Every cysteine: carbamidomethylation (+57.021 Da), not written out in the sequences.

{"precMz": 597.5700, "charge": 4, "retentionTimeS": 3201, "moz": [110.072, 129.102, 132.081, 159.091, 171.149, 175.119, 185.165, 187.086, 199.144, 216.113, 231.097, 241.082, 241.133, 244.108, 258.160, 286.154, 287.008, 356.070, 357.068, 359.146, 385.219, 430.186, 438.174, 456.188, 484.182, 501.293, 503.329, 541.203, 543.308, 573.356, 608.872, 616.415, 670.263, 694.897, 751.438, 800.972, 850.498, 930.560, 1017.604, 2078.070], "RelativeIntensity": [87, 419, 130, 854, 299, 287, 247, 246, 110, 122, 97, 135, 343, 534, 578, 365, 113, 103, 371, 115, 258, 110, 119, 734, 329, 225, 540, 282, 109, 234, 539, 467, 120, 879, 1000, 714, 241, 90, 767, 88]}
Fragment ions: 175.119 = y1; 503.329 = y4; 616.415 = y5; 1017.604 = y9; 573.356 = y10^2; 608.872 = y11^2; 694.897 = y13^2; 751.438 = y14^2; 501.293 = y14^3; 800.972 = y15^2; 850.498 = y16^2; 241.082 = b2-H2O; 484.182 = b4-H2O; 670.263 = b5-H2O; 231.097 = a2; 171.149 = int(VV-CO); 199.144 = int(VV); 216.113 = int(GW-CO); 244.108 = int(GW); 258.160 = int(WV-CO); 286.154 = int(WV); 430.186 = int(GWW); 159.091 = Imm-W
Putative IDs:
1. EEGWWVVIGDAKSNSLISIKR (very likely)
Molecular formula: C108H171N29O32
Theoretical neutral mass: 2386.2645 Da
Precursor mass error: -5.7 ppm
Bond coverage: 10 of 20

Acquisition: Taxon: Homo sapiens. Proteolytic enzyme: trypsin. Precursor fragmentation: HCD.